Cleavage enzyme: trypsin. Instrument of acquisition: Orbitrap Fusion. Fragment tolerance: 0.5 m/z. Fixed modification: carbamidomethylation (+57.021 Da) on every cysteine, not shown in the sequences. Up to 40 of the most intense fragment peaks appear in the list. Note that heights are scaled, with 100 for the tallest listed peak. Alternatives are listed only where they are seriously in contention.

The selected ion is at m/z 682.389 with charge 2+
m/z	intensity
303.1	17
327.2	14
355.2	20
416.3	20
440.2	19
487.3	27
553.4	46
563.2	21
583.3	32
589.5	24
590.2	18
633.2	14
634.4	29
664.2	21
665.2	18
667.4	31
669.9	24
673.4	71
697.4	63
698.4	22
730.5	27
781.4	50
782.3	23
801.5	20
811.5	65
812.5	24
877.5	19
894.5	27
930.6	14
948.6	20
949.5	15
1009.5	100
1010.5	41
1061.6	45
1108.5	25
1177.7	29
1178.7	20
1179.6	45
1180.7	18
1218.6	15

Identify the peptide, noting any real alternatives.
(pyro)-QSLAGLNPLAIQR (almost certain)

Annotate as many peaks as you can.
* 303.1 = y2
* 355.2 = a4
* 416.3 = y3
* 440.2 = b5
* 487.3 = y4
* 553.4 = b6
* 583.3 = y11++ or y5-NH3
* 667.4 = b7
* 673.4 = parent-H2O++
* 697.4 = y6
* 698.4 = y6 iso1
* 811.5 = y7
* 812.5 = y7 iso1
* 877.5 = b9
* 930.6 = b10-H2O
* 948.6 = b10
* 1061.6 = b11

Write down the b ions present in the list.
b5, b6, b7, b9, b10 and b11.

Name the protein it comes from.
Lipoxygenase (KP509_01G089100, A0A8T2VF18), residues 386 to 398 (other genes whose proteins hold it: 1).